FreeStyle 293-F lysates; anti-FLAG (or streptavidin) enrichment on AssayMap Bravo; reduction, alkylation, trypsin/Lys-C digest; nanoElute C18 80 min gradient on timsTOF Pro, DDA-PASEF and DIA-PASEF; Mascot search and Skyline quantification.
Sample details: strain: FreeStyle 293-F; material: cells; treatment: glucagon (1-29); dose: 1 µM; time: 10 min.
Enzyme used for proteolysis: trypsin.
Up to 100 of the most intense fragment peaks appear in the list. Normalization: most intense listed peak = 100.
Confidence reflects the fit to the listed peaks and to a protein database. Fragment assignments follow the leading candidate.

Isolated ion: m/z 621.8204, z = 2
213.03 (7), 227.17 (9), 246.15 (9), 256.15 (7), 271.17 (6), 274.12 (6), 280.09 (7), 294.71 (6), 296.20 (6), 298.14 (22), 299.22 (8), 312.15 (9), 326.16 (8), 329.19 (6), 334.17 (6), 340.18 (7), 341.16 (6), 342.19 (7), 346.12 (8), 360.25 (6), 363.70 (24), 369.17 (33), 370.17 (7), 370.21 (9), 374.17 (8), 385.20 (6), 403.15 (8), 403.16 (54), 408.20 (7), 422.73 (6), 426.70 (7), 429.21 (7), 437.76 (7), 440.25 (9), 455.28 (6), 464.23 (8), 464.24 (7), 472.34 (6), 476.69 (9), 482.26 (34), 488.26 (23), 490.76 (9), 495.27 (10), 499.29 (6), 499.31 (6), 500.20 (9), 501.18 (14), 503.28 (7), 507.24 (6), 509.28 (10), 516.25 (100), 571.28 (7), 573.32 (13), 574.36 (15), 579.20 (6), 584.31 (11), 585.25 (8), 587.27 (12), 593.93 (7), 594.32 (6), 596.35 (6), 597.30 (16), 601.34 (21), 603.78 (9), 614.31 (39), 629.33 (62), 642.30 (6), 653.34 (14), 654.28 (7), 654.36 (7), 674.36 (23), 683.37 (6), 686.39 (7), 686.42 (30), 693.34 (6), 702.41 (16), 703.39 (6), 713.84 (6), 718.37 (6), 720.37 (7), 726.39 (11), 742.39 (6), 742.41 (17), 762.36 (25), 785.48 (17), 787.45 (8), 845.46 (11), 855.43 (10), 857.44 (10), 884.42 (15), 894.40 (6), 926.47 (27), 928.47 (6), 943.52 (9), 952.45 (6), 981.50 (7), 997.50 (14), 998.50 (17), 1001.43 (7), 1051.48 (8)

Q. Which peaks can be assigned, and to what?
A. {"246.15": "y2", "614.31": "y6", "274.12": "b2", "403.16": "b3", "516.25": "b4", "629.33": "b5", "726.39": "b6", "855.43": "b7", "926.47": "b8", "997.50": "b9", "370.21": "y4-H2O", "597.30": "y6-NH3", "601.34": "a5", "340.18": "int. LPE", "482.26": "int. PEAAI", "998.50": "b9 isotope"}

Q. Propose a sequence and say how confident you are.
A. {"IC(+57.02)ELLPEAAIN": 0.99}

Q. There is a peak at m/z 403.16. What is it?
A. m/z: 403.16 | Ion: b3 | Description: the first 3 residues (ICE), charge 1+

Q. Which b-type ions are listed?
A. b2, b3, b4, b5, b6, b7, b8 and b9.

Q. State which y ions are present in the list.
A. y2 and y6.